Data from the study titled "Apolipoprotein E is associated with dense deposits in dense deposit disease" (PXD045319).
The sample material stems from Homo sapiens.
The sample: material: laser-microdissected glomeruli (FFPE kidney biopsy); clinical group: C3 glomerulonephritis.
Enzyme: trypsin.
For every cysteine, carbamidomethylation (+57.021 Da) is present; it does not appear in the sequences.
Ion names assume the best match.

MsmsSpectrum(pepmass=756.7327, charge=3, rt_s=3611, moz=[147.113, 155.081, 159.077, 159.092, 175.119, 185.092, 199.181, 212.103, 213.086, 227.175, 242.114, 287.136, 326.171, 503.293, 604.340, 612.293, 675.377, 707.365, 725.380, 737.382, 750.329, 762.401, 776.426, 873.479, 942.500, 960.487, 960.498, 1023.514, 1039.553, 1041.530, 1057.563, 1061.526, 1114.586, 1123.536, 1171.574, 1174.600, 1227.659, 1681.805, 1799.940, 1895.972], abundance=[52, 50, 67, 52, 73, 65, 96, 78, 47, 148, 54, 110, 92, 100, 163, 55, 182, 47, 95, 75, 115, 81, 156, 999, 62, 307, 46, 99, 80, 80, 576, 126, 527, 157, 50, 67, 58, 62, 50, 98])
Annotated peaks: 175.119 y1 | 503.293 y5 | 604.340 y6 | 675.377 y7 | 776.426 y8 | 873.479 y9 | 1057.563 y11 | 1114.586 y12 | 1227.659 y13 | 159.077 b2 | 287.136 b3 | 612.293 b6 | 725.380 b7 | 1041.530 b11 | 942.500 y10-H2O | 1039.553 y11-H2O | 707.365 b7-H2O | 1023.514 b11-H2O | 155.081 internal-GP | 185.092 internal-PS | 199.181 internal-LL-CO | 213.086 internal-PD | 227.175 internal-LL | 242.114 internal-GPS | 326.171 internal-PDL
ID: TGQPDLLGTGTLGPSPTATGTLGR (99%)
Elemental formula: C96H162N28O35 | Theoretical neutral mass: 2267.1757 Da | Error: +0.2 ppm | Explained intensity: 74% | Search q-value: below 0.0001 | Organism: Homo sapiens | Order not fixed by the main ion series: T1-G2, P4-L6, G8-T11, P14-S15, G20-G23